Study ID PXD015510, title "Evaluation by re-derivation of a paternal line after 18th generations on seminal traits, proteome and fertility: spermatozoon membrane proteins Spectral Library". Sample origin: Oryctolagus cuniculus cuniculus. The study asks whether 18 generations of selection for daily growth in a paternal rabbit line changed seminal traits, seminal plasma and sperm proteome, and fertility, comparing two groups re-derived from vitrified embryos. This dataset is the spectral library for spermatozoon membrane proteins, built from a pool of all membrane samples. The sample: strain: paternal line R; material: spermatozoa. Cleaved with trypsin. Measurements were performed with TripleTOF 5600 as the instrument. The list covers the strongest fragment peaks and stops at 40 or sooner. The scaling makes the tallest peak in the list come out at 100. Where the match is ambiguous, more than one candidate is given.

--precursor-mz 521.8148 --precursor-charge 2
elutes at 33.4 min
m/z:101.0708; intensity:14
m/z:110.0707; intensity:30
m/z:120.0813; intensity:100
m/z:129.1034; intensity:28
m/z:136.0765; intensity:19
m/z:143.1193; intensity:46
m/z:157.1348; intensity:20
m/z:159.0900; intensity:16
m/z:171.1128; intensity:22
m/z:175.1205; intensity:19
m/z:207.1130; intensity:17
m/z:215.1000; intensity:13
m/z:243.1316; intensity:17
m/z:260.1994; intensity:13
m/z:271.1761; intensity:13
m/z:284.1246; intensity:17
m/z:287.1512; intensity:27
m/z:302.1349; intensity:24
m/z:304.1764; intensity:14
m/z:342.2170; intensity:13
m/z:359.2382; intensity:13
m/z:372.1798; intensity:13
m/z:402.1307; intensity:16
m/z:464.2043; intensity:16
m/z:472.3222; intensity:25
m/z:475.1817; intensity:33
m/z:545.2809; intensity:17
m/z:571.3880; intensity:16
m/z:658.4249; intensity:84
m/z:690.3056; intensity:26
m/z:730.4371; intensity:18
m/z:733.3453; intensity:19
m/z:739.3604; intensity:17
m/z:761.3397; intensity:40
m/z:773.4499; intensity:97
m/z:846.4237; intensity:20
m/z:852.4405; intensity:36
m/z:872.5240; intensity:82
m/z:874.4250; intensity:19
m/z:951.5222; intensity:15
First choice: AVVDSVLAIR
Conf.: 0.99
Alternative assignments: none
PTMs: none
Chemical formula: C46H83N13O14
Error: -3.1 ppm
Intensity explained: 43%
Stretches of unproven order: A1-V2, A8-I9
Fragment annotation:
  175.12 y1
  359.24 y3
  472.32 y4
  571.39 y5
  658.42 y6
  773.45 y7
  872.52 y8
  171.11 b2
  271.18 y2-NH3
  342.22 y3-NH3
  143.12 a2
  284.12 internal-VDS-H2O
  302.13 internal-VDS